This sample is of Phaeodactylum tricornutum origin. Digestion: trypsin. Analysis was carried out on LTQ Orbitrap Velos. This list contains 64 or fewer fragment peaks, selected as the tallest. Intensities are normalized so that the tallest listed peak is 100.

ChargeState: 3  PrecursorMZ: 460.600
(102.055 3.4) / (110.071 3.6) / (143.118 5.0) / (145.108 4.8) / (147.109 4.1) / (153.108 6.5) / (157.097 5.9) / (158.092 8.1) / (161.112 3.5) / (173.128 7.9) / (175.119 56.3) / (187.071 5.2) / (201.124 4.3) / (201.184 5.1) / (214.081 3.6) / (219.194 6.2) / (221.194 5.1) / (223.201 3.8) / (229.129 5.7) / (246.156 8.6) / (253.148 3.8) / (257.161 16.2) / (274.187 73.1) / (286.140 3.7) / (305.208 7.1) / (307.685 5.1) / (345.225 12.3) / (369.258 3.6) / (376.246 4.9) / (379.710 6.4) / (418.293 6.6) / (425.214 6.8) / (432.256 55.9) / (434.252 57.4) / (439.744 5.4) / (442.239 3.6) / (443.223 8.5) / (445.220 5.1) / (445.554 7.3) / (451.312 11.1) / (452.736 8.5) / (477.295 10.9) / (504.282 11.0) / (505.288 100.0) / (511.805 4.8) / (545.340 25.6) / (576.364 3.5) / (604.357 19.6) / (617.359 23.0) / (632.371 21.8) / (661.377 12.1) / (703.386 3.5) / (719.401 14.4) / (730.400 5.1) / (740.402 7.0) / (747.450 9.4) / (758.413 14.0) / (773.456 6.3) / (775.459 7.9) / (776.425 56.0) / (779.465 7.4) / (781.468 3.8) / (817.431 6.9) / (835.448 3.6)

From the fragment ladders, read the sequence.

Precursor m/z 460.600, charge 3+, neutral mass 1378.778 Da.

For the y series, read from the C-terminus and start from water plus a proton (19.018):
y1 175.119: +156.101 = R
y2 246.156: +71.037 = A
y3 345.225: +99.069 = V
y4 432.256: +87.031 = S
y5 545.340: +113.084 = L/I
y6 632.371: +87.031 = S
y7 719.401: +87.030 = S
y8 776.425: +57.024 = G
From the final y ion to the whole peptide (MH+): 603.36 = a gap that fits L/I + W, after taking off the terminal +304.21 (order open)

Start at 1.007 (a proton) and follow the b series from the N-terminus:
b1 434.252: +433.245 = E with the terminal +304.21
b2 505.288: +71.036 = A
b3 604.357: +99.069 = V
b4 661.377: +57.020 = G
b6 835.448: +174.071 = a mass that would fit S + S

The matched peptide is [+304.2054]-EAVGSSLSVAR, calculated mass 1378.772 Da. The ladders do not distinguish L from I.

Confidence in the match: very strong, 99%
Ion assignments: y1 at 175.119, y2 at 246.156, y3 at 345.225, y4 at 432.256, y5 at 545.340, y6 at 632.371, y7 at 719.401, y8 at 776.425, b1 at 434.252, b2 at 505.288, b3 at 604.357, b4 at 661.377, b6 at 835.448, y1-NH3 at 158.092, y2-NH3 at 229.129, y6-H2O 2+ at 307.685, y8-H2O at 758.413, y8-H2O 2+ at 379.710, b5-H2O at 730.400, b6-H2O at 817.431, a2 at 477.295, a3 at 576.364, VG internal at 157.097, SL-CO internal at 173.128, SL internal at 201.124, imm E at 102.055